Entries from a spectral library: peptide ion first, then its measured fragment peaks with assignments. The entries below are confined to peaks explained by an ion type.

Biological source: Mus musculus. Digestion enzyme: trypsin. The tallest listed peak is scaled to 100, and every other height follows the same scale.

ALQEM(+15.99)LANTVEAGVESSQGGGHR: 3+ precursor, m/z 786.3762
[101.071,50] "imm(Q)"
[102.055,12] "imm(E)"
[157.133,70] "a2"
[175.119,74] "y1"
[185.128,36] "b2"
[229.118,15] "internal-VE"
[258.108,24] "internal-QE"
[313.186,24] "b3"
[371.193,47] "internal-LQE"
[442.227,13] "b4"
[483.244,35] "y5"
[571.264,16] "y12²⁺"
[589.258,18] "b5"
[611.303,28] "y6"
[685.324,17] "y14²⁺"
[698.333,33] "y7"
[702.349,14] "b6"
[773.383,15] "b7"
[792.870,16] "y16²⁺"
[819.395,27] "y17-H2O²⁺"
[828.392,32] "y17²⁺"
[884.937,15] "y18²⁺"
[914.407,100] "y9"
[988.475,14] "b9"
[1013.481,23] "y10"
[1014.466,17] "y20-NH3²⁺"
[1022.970,14] "y20²⁺"
[1070.497,85] "y11"
[1141.539,59] "y12"
[1270.576,71] "y13"
[1326.616,20] "b13-H2O"
Confidence: 0.99

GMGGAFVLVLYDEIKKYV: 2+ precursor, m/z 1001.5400
[120.081,61] "imm(F)"
[136.075,51] "imm(Y)"
[161.074,19] "a2"
[213.159,21] "internal-VL"
[242.187,23] "internal-IK"
[247.144,20] "internal-FV"
[257.197,54] "internal-KK"
[281.149,21] "y2"
[333.156,20] "internal-GGAF"
[358.161,20] "internal-DEI"
[360.228,18] "internal-FVL"
[374.148,44] "b5"
[408.139,40] "internal-YDE"
[409.242,50] "y3"
[493.224,45] "a6"
[503.204,30] "b6-H2O"
[521.221,100] "b6"
[537.339,70] "y4"
[592.291,41] "a7"
[602.268,44] "b7-H2O"
[620.289,59] "b7"
[705.376,26] "a8"
[715.362,26] "b8-H2O"
[733.375,76] "b8"
[779.463,18] "y6"
[832.442,34] "b9"
[894.500,24] "y7"
[1057.560,51] "y8"
[1152.622,27] "y9-H2O"
[1170.641,70] "y9"
[1269.703,56] "y10"
[1382.800,76] "y11"
[1481.844,32] "y12"
[1628.926,17] "y13"
[1629.936,19] "y13 isotope"
Confidence: 0.99

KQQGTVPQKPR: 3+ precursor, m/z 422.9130
[101.071,8] "imm(Q)"
[112.087,6] "imm(R-NH3)"
[157.109,5] "y1-H2O"
[175.119,24] "y1"
[239.150,5] "b2-H2O"
[240.134,9] "b2-NH3"
[254.160,9] "y2-H2O"
[257.161,5] "b2"
[263.142,5] "b5-H2O²⁺"
[272.172,24] "y2"
[313.192,63] "y5²⁺"
[368.195,4] "b3-NH3"
[400.267,23] "y3"
[442.243,5] "b4"
[496.786,5] "y9-H2O²⁺"
[497.277,8] "y9-NH3²⁺"
[525.276,21] "b5-H2O"
[526.267,9] "b5-NH3"
[528.325,27] "y4"
[543.290,21] "b5"
[560.811,9] "y10-H2O²⁺"
[608.350,7] "y5-NH3"
[624.343,7] "b6-H2O"
[625.378,100] "y5"
[642.360,16] "b6"
Confidence: 0.99

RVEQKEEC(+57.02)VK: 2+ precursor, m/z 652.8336
[129.102,23] "y1-H2O"
[130.086,11] "y1-NH3"
[147.112,24] "y1"
[246.180,21] "y2"
[406.210,20] "y3"
[513.277,31] "b4"
[516.253,13] "y8-H2O²⁺"
[530.244,25] "b8²⁺"
[535.254,23] "y4"
[565.782,100] "y9-H2O²⁺"
[579.777,24] "b9²⁺"
[641.364,17] "b5"
[643.825,14] "prec-H2O²⁺"
[644.326,52] "prec-NH3²⁺"
[770.422,23] "b6"
[871.457,12] "a7"
[899.457,38] "b7"
[1130.547,25] "y9-H2O"
Confidence: 0.99

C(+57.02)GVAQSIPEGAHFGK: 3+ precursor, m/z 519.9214
[101.071,30] "imm(Q)"
[110.071,44] "imm(H)"
[120.081,100] "imm(F)"
[129.102,32] "y1-H2O"
[130.086,16] "y1-NH3"
[147.113,21] "y1"
[218.061,11] "b2"
[317.130,20] "b3"
[388.163,9] "b4"
[421.712,28] "y8²⁺"
[492.222,16] "internal-PEGAH"
[575.259,13] "a6"
[585.256,14] "b6-H2O"
[586.234,11] "b6-NH3"
[603.265,12] "b6"
[616.314,15] "y6"
[639.286,23] "internal-PEGAHF"
[745.357,14] "y7"
[842.415,68] "y8"
Confidence: 0.99